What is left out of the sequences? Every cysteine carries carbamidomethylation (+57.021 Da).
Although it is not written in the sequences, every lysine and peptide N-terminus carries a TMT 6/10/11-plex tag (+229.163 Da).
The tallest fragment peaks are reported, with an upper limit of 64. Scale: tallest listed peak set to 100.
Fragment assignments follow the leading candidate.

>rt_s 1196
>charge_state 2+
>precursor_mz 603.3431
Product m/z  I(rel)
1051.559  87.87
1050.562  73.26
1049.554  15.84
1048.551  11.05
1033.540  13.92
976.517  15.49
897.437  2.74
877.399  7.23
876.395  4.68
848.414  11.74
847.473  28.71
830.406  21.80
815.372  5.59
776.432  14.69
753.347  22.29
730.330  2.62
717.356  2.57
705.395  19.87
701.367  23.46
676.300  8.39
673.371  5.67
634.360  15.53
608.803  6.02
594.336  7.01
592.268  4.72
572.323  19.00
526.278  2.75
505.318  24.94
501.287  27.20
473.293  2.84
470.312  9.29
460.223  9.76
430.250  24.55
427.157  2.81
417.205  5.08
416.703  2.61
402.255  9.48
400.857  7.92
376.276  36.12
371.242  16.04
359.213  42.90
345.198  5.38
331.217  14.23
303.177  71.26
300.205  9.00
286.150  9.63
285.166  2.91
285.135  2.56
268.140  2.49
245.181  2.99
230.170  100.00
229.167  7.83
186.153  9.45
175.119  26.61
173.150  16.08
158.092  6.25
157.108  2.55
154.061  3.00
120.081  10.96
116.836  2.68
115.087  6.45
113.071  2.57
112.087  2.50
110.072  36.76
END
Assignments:
* 376.276 = y1 +K
* 505.318 = y2 +E
* 634.360 = y3 +E
* 705.395 = y4 +A
* 776.432 = y5 +A
* 847.473 = y6 +A
* 359.213 = b1 +E
* 430.250 = b2 +A
* 501.287 = b3 +A
* 572.323 = b4 +A
* 701.367 = b5 +E
* 830.406 = b6 +E
* 331.217 = a1
* 402.255 = a2
* 473.293 = a3
* 673.371 = a5
* 594.336 = precursor-H2O^2
* 230.170 = intact tag
Possible sequences: {"EAAAEEK": 0.99}
Monoisotopic mass: 1204.6705 Da | Mass error: +0.9 ppm | Explained intensity: 43% | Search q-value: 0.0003 | Residues whose order the peaks leave open: none

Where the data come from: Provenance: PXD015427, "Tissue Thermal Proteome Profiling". Sample from Rattus norvegicus. The enzyme used for digestion was trypsin. MS instrument: Q Exactive | fragmentation: HCD.